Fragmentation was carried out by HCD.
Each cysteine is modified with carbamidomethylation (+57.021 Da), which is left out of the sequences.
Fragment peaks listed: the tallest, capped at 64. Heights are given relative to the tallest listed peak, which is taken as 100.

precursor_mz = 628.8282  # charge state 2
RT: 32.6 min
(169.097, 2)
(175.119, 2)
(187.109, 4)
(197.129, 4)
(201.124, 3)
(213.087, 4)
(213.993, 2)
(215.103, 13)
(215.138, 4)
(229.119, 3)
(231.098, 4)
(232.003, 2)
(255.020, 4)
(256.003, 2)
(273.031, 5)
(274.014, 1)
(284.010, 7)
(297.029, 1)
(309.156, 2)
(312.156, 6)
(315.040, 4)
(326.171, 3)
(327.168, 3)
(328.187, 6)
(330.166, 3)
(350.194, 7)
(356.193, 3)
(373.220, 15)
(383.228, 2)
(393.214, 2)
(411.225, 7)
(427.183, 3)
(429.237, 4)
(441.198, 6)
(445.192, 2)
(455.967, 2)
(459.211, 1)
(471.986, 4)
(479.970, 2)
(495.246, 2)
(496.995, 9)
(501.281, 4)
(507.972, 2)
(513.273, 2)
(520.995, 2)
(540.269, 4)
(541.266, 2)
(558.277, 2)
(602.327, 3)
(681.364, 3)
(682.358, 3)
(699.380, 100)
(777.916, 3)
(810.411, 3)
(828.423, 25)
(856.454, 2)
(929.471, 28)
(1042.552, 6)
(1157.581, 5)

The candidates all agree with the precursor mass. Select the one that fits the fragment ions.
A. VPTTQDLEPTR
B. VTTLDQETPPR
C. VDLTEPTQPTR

The peptide is VDLTEPTQPTR (C).

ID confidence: confident
Marked peaks:
699.380: y6
929.471: y8
828.423: y7
373.220: y3
215.103: b2
411.225: b4-H2O
350.194: y6(2+)
312.156: internal DLT-H2O
328.187: b3
1042.552: y9
1157.581: y10
197.129: internal LT-H2O
540.269: b5-H2O
231.098: internal TE
429.237: b4
215.138: internal LT
501.281: y4
213.087: internal TE-H2O
187.109: a2
602.327: y5
356.193: y3-NH3
229.119: internal DL
201.124: internal DL-CO
682.358: y6-NH3
810.411: y7-H2O
330.166: internal DLT
681.364: y6-H2O
327.168: internal PTQ
175.119: y1
513.273: y9-NH3(2+)
558.277: b5
309.156: internal PTQ-H2O
459.211: internal DLTE